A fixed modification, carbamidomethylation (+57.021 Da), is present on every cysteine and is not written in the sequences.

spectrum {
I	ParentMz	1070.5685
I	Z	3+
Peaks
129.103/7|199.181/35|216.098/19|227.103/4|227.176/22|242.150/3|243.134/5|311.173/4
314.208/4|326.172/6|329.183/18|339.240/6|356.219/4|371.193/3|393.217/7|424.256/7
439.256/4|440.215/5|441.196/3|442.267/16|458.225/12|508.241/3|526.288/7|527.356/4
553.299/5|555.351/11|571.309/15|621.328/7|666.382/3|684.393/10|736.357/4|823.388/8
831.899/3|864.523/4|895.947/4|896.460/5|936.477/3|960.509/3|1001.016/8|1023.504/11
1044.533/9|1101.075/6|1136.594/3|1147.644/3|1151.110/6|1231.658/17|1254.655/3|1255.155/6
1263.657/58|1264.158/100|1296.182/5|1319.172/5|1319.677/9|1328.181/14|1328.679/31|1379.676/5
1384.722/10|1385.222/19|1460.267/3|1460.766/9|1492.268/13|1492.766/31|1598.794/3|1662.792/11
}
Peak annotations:
393.22 y3
508.24 y4
621.33 y5
736.36 y6
823.39 y7
936.48 y8
1023.50 y9
1136.59 y10
1379.68 y12
1662.79 y15
831.90 y15^2
895.95 y16^2
1001.02 y18^2
1044.53 y19^2
1101.08 y20^2
1263.66 y23^2
1328.18 y24^2
1384.72 y25^2
1492.27 y27^2
227.18 b2
314.21 b3
442.27 b4
555.35 b5
684.39 b6
129.10 y1-18
1598.79 y15-64
1231.66 y23-64^2
1254.66 y23-18^2
1296.18 y24-64^2
1319.17 y24-18^2
1460.27 y27-64^2
424.26 b4-18
666.38 b6-18
199.18 a2
527.36 a5
216.10 int(SQ)
227.10 int(EP)
242.15 int(QL)
243.13 int(LE)
311.17 int(ISQ-18)
326.17 int(PEV)
329.18 int(ISQ)
339.24 int(PIK)
371.19 int(QLE)
439.26 int(PEVL)
458.23 int(SQLE)
526.29 int(PEVLS)
896.46 y16^2 M+1
1255.16 y23-18^2 M+1
1264.16 y23^2 M+1
1319.68 y24-18^2 M+1
1328.68 y24^2 M+1
1385.22 y25^2 M+1
1460.77 y27-64^2 M+1
1492.77 y27^2 M+1
Peptide: IISQLEPEVLSPIKPADDQLSLSDLDM(ox)VK
How sure: 99%
Modifications: oxidation on M27
Elemental formula: C141H237N33O49S
Theoretical neutral mass: 3208.6789 Da
Precursor error: +1.5 ppm
Cleavages seen: 19 of 28
From protein: Mitogen-activated protein kinase kinase 2 (MKK2, Q9S7U9)
Taxon: Arabidopsis thaliana
Neutral mass: 3208.684 Da

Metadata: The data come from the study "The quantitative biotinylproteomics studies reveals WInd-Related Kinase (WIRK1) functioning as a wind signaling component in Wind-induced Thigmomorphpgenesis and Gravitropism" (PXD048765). The sample analysed here came from Arabidopsis thaliana. Measurements were performed with Orbitrap Fusion Lumos as the instrument.